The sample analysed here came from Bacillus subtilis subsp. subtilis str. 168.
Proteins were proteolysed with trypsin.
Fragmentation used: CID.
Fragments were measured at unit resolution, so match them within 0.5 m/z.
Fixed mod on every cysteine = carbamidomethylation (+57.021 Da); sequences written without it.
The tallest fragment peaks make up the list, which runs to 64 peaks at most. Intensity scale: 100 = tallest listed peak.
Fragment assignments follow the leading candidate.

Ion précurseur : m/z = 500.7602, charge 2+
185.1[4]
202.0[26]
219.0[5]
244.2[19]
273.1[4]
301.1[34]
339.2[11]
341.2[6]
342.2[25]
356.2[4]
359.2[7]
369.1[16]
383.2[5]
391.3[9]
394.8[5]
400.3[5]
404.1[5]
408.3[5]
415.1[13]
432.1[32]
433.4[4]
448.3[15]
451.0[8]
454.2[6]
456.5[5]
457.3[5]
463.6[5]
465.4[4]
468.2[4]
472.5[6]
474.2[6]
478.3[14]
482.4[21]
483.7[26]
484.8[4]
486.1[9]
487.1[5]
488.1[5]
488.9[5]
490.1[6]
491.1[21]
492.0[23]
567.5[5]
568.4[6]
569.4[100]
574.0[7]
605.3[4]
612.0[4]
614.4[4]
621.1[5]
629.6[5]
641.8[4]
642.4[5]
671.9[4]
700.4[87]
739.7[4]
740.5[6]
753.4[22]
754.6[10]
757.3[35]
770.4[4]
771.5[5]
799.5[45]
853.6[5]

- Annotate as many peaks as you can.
  569.4 → y5
700.4 → y6
799.5 → y7
757.3 → b7
301.1 → b3
432.1 → b4
202.0 → b2
492.0 → prec-H2O++
244.2 → y2
448.3 → y8-H2O++
391.3 → y7-H2O++
359.2 → y3
341.2 → y3-H2O
454.2 → y4-H2O
457.3 → y8++
642.4 → b6
614.4 → a6
185.1 → b2-NH3
273.1 → a3

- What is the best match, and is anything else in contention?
  SNVMPLDPK
How sure: 99%

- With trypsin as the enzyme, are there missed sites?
  Missed sites: 0.

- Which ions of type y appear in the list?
  y2, y3, y5, y6, y7 and y8.

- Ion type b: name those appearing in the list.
  b2, b3, b4, b6 and b7.

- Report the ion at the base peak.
  m/z 569.4 corresponds to y5, i.e. the last 5 residues (PLDPK), charge 1+.